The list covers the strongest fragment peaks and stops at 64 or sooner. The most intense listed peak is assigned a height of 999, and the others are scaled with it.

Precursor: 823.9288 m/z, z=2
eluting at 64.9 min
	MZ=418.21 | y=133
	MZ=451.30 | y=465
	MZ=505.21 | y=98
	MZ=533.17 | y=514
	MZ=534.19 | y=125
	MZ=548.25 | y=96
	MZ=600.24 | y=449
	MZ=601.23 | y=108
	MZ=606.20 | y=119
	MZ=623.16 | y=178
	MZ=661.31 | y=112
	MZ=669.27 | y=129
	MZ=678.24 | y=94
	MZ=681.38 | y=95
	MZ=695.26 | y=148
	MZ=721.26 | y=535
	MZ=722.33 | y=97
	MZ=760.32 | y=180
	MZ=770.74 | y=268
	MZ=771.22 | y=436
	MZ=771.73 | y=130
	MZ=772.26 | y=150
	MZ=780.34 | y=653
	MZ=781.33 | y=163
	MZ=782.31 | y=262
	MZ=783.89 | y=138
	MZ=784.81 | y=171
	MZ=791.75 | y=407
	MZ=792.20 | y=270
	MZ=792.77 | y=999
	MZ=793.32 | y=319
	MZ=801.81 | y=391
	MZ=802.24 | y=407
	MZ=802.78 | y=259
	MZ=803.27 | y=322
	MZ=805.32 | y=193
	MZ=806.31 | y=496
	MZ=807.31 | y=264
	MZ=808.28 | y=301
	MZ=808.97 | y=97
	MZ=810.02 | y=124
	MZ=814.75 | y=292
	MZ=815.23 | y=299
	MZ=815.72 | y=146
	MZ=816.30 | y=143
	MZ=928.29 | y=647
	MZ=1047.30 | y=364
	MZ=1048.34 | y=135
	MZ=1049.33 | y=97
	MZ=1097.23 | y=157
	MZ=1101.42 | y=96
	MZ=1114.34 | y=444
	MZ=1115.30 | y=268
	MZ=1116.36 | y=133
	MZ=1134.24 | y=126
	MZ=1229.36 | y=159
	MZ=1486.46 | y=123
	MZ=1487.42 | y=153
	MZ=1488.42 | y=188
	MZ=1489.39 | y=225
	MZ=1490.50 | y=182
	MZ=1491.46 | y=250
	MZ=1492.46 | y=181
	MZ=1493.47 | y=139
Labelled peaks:
- 600.24: y5
- 1114.34: y9
- 1229.36: y10
- 418.21: b1
- 533.17: b2
- 661.31: b3
- 1047.30: b6
- 1134.24: b7
- 505.21: a2
- 793.32: a4
- 814.75: prec-18^2
- 534.19: b2 iso1
- 601.23: y5 iso1
- 1048.34: b6 iso1
- 1115.30: y9 iso1
Peptide matches:
1) [TMTpro]-LDQC[Carbamidomethyl]PESPLQR, 0.95
Modified residues: a TMTpro tag on the N-terminus and carbamidomethylation on C4 | Formula: C63[13C]7H116N18[15N]2O23S | Monoisotopic mass: 1645.8418 Da | Matched intensity: 23% | Backbone bonds with an ion: 5 of 10 | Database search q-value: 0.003 | Taxon: Homo sapiens | Measured neutral mass: 1645.843 Da

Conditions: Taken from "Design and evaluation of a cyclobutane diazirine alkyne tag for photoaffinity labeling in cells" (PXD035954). Origin (species): Homo sapiens. Photoaffinity-labeled proteins digested with trypsin (or CULT cleavage), desalted; nanoLC C18 or μPAC column, Orbitrap Fusion Lumos data-dependent acquisition with HCD/CID fragmentation. Digestion enzyme: trypsin. Peptides were fragmented with CID and the spectra were recorded on Orbitrap Fusion Lumos. The fragment scans are low resolution (about ±0.5 m/z).